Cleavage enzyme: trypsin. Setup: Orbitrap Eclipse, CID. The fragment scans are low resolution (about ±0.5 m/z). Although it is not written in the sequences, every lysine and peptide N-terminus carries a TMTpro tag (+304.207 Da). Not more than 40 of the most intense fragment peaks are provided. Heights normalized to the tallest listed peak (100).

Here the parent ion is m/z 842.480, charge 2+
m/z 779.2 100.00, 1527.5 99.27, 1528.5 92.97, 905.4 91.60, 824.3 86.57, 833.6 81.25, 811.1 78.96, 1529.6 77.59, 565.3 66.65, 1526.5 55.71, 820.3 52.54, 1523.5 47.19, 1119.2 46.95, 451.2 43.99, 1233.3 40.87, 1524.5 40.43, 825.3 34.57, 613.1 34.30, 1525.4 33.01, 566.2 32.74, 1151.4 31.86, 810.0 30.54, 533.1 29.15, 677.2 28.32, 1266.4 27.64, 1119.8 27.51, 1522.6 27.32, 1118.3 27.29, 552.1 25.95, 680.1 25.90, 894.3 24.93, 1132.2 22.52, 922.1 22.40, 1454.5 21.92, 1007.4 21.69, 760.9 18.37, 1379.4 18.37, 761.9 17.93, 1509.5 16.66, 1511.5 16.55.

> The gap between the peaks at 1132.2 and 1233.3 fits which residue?
Observed difference: 101.1. Matching residue: threonine (T). Residue mass: 101.0.

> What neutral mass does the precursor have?
In daltons, 1682.945, from (m/z − 1.00728) × 2.

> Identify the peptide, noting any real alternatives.
NNGSIDNLTK
Estimated confidence: 99%
Close rivals: none found

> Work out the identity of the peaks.
451.2: y1+ +K, 552.1: y2+ +T, 779.2: y4+ +NL, 894.3: y5+ +D, 1007.4: y6+ +I, 1151.4: y8+ +GS, 533.1: b2+ +NN, 677.2: b4+ +GS, 905.4: b6+ +ID, 1132.2: b8+ +NL, 1233.3: b9+ +T, 833.6: precursor-H2O++

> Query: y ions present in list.
y1, y2, y4, y5, y6 and y8.

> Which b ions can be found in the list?
b2, b4, b6, b8 and b9.